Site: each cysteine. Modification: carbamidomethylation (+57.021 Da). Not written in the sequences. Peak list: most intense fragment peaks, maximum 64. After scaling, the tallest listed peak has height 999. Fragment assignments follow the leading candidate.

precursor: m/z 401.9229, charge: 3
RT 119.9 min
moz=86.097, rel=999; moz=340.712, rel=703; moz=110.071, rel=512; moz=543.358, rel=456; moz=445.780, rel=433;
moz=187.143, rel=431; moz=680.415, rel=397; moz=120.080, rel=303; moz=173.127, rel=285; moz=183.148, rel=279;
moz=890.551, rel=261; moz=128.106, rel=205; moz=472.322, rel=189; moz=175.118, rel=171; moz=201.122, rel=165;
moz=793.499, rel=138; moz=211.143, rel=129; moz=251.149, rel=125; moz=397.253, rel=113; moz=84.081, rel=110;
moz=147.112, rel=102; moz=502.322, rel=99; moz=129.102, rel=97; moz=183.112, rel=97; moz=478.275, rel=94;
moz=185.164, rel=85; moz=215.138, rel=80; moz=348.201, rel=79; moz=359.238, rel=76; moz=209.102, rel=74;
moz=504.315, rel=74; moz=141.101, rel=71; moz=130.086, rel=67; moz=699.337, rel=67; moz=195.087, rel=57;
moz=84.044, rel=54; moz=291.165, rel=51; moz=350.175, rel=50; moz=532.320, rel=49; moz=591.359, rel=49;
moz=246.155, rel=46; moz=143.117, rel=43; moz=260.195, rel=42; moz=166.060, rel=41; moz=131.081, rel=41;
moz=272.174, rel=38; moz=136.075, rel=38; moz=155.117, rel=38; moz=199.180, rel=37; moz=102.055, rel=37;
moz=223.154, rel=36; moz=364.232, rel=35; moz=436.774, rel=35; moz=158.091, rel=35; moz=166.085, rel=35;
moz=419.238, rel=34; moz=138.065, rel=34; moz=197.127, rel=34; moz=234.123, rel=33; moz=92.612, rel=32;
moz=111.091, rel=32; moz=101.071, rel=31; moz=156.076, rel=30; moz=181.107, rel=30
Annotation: 175.12 y1 +R; 246.16 y2 +A; 359.24 y3 +L; 472.32 y4 +L; 543.36 y5 +A; 680.42 y6 +H; 340.71 y6(2+); 793.50 y7 +L; 397.25 y7(2+); 890.55 y8 +P; 445.78 y8(2+); 502.32 y9(2+) +L; 201.12 b2 +VT; 158.09 y1-NH3; 183.11 b2-H2O; 173.13 a2; 181.11 internal-HA-CO; 183.15 internal-LP-CO; 187.14 internal-TL-CO; 197.13 internal-TL-H2O; 209.10 internal-HA; 211.14 internal-LP; 215.14 internal-TL; 223.15 internal-LH-CO; 251.15 internal-LH; 348.20 internal-PLH; 419.24 internal-PLHA; 532.32 internal-PLHAL; 86.10 Imm-L/I; 110.07 Imm-H
Best hit: VTLPLHALLAR (high, 99%)
PTMs: none | Formula: C56H98N16O13 | Explained intensity: 75% | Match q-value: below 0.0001 | Protein's organism: Sparus aurata | Neutral mass: 1202.747 Da

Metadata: Species of origin: Sparus aurata. Proteins were digested with trypsin. Data acquired on Q Exactive.